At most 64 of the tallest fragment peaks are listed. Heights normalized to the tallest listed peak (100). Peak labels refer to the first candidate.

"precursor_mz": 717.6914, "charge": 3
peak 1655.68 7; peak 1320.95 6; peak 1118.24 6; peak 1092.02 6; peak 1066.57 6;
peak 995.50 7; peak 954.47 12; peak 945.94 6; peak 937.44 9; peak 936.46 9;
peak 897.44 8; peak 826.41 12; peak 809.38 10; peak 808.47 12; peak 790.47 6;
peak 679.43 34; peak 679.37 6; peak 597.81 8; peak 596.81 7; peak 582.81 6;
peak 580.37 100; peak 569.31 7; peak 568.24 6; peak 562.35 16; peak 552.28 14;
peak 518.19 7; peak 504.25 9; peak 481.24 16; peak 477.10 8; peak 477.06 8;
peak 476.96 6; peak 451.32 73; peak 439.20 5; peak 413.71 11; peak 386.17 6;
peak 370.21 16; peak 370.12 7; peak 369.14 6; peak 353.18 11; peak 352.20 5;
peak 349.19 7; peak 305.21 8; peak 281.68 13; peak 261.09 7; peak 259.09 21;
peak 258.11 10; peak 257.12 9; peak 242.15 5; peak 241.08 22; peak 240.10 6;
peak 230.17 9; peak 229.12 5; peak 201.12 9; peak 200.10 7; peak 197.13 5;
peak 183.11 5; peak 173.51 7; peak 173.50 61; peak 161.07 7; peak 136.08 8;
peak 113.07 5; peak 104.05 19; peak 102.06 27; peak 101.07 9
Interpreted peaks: [(580.37, "y2"), (451.32, "y1"), (679.43, "y3"), (102.06, "E immonium"), (241.08, "internal-EE-H2O"), (259.09, "internal-EE"), (104.05, "M immonium"), (481.24, "b4-NH3"), (562.35, "y2-H2O"), (370.21, "b3"), (552.28, "b5-NH3"), (281.68, "y2-H2O++"), (826.41, "b7"), (954.47, "b9"), (808.47, "y4"), (353.18, "b3-NH3"), (809.38, "b7-NH3"), (258.11, "internal-QE"), (937.44, "b9-NH3"), (936.46, "b9-H2O"), (201.12, "internal-EV-CO"), (101.07, "a1"), (257.12, "internal-QQ"), (897.44, "b8"), (305.21, "cleaved tag"), (261.09, "internal-ME"), (200.10, "internal-QA"), (569.31, "b5"), (790.47, "y4-H2O"), (240.10, "internal-QE-H2O"), (386.17, "internal-QEAG"), (1066.57, "y6"), (242.15, "b2"), (352.20, "b3-H2O"), (229.12, "internal-EV")]
Plausible peptides:
1. QLQQAQEAGMEEEVEK(tmtpro) (99%)
Modifications: a TMTpro tag on K16
Formula: C83[13C]7H148N22[15N]2O34S
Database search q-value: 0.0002
Protein match: Flap endonuclease 1 (Fen1, P39749)
Position in protein: 108-123
Species: Mus musculus

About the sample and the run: Organism of origin: Mus musculus. Protein digestion was performed with trypsin. Acquisition details: instrument Orbitrap Fusion, fragmentation HCD.